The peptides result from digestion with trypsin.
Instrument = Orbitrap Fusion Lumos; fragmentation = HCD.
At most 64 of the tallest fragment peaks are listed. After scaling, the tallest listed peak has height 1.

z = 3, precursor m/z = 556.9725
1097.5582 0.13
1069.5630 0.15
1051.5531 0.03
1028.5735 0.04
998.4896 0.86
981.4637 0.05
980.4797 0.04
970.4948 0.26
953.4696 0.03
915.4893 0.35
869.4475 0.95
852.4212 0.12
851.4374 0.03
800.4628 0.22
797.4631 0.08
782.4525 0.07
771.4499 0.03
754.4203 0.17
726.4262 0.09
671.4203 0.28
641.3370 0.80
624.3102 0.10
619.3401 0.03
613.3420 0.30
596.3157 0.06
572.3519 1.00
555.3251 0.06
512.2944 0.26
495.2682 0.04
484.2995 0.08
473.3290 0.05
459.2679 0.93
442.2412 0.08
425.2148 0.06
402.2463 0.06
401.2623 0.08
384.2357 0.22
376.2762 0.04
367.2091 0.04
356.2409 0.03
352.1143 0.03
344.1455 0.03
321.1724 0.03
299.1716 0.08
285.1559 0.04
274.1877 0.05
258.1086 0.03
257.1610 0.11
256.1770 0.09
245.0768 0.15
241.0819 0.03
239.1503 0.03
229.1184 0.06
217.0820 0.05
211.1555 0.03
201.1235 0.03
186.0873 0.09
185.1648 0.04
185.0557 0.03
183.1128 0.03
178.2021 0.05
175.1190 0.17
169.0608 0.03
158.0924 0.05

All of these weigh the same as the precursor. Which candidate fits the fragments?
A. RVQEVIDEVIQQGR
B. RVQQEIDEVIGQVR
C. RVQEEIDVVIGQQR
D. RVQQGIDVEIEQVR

It's B: RVQQEIDEVIGQVR.

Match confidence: 99%
Fragment matches:
- 158.0924: y1-NH3
- 175.1190: y1
- 186.0873: GQ internal
- 201.1235: ID-CO internal
- 217.0820: DE-CO internal
- 229.1184: ID internal
- 239.1503: b2-NH3
- 245.0768: DE internal
- 256.1770: b2
- 257.1610: y2-NH3
- 258.1086: QE internal
- 274.1877: y2
- 285.1559: GQV internal
- 299.1716: IGQ internal
- 321.1724: b5++
- 344.1455: DEV internal
- 356.2409: a3
- 367.2091: b3-NH3
- 384.2357: b3
- 402.2463: y3
- 442.2412: y4-NH3
- 459.2679: y4
- 484.2995: a4
- 495.2682: b4-NH3
- 512.2944: b4
- 555.3251: y5-NH3
- 572.3519: y5
- 613.3420: a5
- 624.3102: b5-NH3
- 641.3370: b5
- 671.4203: y6
- 726.4262: a6
- 754.4203: b6
- 782.4525: y7-H2O
- 800.4628: y7
- 851.4374: b7-H2O
- 852.4212: b7-NH3
- 869.4475: b7
- 915.4893: y8
- 970.4948: a8
- 980.4797: b8-H2O
- 981.4637: b8-NH3
- 998.4896: b8
- 1028.5735: y9
- 1069.5630: a9
- 1097.5582: b9